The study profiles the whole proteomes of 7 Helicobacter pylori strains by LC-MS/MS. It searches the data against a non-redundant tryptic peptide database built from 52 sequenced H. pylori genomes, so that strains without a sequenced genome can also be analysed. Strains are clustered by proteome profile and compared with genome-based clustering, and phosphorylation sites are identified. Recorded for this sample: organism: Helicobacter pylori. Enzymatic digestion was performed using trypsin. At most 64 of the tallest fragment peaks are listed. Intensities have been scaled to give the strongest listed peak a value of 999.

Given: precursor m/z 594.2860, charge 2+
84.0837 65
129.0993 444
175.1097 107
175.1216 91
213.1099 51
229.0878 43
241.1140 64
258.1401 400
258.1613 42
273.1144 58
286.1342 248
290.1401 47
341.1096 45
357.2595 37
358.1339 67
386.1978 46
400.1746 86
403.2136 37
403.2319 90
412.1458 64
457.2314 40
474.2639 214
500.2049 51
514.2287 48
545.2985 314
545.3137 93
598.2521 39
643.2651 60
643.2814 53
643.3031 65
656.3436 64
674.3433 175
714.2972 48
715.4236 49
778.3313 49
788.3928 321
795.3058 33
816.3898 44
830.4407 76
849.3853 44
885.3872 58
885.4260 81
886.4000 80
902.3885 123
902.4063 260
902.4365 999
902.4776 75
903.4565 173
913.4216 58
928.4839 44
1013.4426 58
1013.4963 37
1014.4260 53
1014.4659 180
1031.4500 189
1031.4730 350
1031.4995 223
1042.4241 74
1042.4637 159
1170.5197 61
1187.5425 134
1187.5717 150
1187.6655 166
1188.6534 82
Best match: (cam)-VENNEAALDR (confidence 0.85) or something else (confidence 0.15)
Modifications: carbamidomethylation on the N-terminus
Molecular formula: C47H78N16O20
Calculated monoisotopic mass: 1186.5578 Da
Matched intensity: 50%
Bonds covered: 9 of 9
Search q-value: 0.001
Measured neutral mass: 1186.557 Da
Annotated peaks: 175.1216 [y1], 258.1401 [a2], 273.1144 [y2-NH3], 286.1342 [b2], 290.1401 [y2], 358.1339 [int ENN], 386.1978 [y3-NH3], 403.2319 [y3], 457.2314 [y4-NH3], 474.2639 [y4], 514.2287 [b4], 545.2985 [y5], 643.2651 [b5], 656.3436 [y6-H2O], 674.3433 [y6], 714.2972 [b6], 788.3928 [y7], 902.4365 [y8], 1013.4426 [b9], 1014.4659 [y9-NH3], 1031.4730 [y9]